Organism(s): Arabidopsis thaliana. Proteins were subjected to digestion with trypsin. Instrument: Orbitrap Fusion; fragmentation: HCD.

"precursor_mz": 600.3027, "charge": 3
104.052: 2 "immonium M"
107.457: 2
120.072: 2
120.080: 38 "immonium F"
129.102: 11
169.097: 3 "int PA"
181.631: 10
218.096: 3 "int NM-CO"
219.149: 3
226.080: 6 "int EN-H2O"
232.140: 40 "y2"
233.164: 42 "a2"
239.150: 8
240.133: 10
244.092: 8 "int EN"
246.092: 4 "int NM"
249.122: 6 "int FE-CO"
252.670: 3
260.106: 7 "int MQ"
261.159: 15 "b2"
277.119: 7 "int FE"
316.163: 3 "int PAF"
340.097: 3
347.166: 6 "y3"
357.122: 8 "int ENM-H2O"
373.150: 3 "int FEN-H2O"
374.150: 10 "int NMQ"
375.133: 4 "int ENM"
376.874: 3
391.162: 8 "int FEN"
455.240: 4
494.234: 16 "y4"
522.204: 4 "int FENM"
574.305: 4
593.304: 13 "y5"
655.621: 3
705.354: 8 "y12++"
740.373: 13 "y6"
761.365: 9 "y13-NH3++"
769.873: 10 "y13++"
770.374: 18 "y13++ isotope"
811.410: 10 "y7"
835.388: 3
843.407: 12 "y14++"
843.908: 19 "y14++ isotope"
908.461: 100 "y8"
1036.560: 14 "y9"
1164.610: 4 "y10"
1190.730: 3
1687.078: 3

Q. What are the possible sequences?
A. IFENMQKPAFVFDGR
Probability correct: 0.99
Could also be: -